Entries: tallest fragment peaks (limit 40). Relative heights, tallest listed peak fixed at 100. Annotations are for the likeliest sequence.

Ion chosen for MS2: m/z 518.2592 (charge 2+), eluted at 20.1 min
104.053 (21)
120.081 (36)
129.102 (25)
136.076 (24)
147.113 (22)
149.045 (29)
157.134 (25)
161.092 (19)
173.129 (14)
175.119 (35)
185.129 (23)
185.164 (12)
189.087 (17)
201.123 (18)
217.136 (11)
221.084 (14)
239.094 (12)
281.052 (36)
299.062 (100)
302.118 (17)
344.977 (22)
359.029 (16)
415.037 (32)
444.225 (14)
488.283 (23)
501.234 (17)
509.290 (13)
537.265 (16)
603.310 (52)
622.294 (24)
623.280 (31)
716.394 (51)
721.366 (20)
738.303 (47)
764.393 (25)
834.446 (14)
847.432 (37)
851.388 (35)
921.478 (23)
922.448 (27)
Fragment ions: 175.119 is y1+, 488.283 is y4+, 603.310 is y5+, 716.394 is y6+, 847.432 is y7+, 189.087 is b2+, 302.118 is b3-H2O+, 161.092 is a2+, 104.053 is immonium M
Leading candidate: TSMLDVVDR
Probability: 0.99
Modifications: none | Calculated monoisotopic mass: 1034.5066 Da | Bonds covered: 5 of 8 | Protein match: Toxin secretion ATP-binding protein (VC_A1084, Q9KKL9) | Position in protein: 665-673 | Taxon: Vibrio cholerae | Observed mass: 1034.504 Da

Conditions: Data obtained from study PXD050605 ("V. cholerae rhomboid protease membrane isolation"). This one is from Vibrio cholerae O1 biovar El Tor str. N16961. Membrane fractions of Vibrio cholerae wild type, a glpG deletion mutant and an rssP insertion mutant were compared by label-free proteomics. The aim was to find proteins that need the rhomboid proteases GlpG or RssP for membrane localization. Sample conditions: strain: N16961; material: membrane fraction; fraction: gel band 10. Proteins were digested with trypsin. MS instrument: Orbitrap Fusion Lumos.